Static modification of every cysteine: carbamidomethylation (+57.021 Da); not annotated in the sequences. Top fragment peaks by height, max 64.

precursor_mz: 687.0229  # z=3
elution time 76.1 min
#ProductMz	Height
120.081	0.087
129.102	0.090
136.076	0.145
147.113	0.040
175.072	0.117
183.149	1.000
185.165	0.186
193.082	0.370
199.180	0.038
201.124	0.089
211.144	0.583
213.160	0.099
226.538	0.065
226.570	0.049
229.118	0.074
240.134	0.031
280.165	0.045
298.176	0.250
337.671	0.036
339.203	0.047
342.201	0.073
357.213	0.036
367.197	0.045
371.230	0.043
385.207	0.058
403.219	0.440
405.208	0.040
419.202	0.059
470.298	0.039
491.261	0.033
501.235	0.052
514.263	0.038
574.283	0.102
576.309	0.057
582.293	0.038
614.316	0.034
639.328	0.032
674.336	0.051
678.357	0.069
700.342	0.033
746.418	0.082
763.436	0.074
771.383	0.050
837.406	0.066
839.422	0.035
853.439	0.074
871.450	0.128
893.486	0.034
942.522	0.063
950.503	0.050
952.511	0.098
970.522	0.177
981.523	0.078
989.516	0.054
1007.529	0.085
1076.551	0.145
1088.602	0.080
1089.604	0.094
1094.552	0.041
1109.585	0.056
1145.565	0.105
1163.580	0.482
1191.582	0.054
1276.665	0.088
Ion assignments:
* 147.11 = y1 +K
* 514.26 = y4 +YGF
* 700.34 = y5 +W
* 771.38 = y6 +A
* 981.52 = y8 +PL
* 491.26 = y8^2
* 1109.59 = y10 +GA
* 674.34 = b6
* 337.67 = b6^2
* 837.41 = b7 +Y
* 419.20 = b7^2
* 950.50 = b8 +I
* 129.10 = y1-H2O
* 120.08 = imm(F)
* 136.08 = imm(Y)
Sequences that fit:
- THHALNYIGAPLAWYGFK (0.90)
Mods: none
Calculated monoisotopic mass: 2058.0476 Da
Intensity explained: 13%
Cleavages seen: 8 of 17
Protein: Transketolase (Ferpe_1960, H9UER5)
Location: 423-440
Observed mass: 2058.047 Da
Order not shown by the fragments: T1-N6, G9-A10, P11-L12, Y15-F17

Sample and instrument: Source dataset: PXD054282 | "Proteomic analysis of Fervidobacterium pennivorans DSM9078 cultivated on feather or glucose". Biological source: Fervidobacterium pennivorans DSM 9078. Experimental condition: strain: DSM 9078; genome: CP003260. The proteins underwent trypsin digestion. Instrument used: Orbitrap Exploris 480.